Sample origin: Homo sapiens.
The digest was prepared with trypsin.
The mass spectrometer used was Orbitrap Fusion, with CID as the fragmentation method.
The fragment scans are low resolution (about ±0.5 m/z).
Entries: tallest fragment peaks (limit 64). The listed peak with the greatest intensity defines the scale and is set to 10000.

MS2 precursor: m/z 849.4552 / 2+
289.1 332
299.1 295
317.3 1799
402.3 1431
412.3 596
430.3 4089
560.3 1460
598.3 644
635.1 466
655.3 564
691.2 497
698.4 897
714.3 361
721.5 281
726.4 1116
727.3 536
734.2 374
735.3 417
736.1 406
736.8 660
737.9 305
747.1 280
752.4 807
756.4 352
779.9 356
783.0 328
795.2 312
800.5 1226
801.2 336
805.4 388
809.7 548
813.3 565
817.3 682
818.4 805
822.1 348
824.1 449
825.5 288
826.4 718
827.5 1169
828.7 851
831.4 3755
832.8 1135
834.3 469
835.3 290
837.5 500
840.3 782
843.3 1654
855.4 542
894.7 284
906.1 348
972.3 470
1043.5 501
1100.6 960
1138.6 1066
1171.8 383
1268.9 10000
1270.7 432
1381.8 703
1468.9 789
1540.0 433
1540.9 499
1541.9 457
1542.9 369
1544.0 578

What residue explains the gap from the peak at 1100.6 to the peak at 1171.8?
The residue mass of alanine (A) is 71.0, which matches the gap of 71.2.

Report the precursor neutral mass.
1696.896 Da, obtained as 2 × (m/z − 1.00728).

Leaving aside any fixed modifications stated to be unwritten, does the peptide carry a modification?
Yes, the peptide is modified: a TMT 6/10/11-plex tag on the N-terminus and acetylation on K11.

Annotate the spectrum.
1268.9: y13, 430.3: b2, 317.3: b1, 843.3: y8, 560.3: y5, 402.3: a2, 827.5: a7, 726.4: b6, 1138.6: b10, 1100.6: y11, 698.4: a6, 826.4: y8-NH3, 1381.8: y14, 598.3: b4, 412.3: b2-H2O, 655.3: b5, 855.4: b7, 727.3: b6 isotope, 1043.5: y10, 837.5: b7-H2O, 1171.8: y12, 289.1: a1, 825.5: y8-H2O

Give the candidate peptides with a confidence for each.
(tmt)-SIPAGAEPGEK(ac)GSAR, probability 0.99

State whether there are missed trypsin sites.
None were missed.

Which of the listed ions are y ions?
y5, y8, y10, y11, y12, y13 and y14.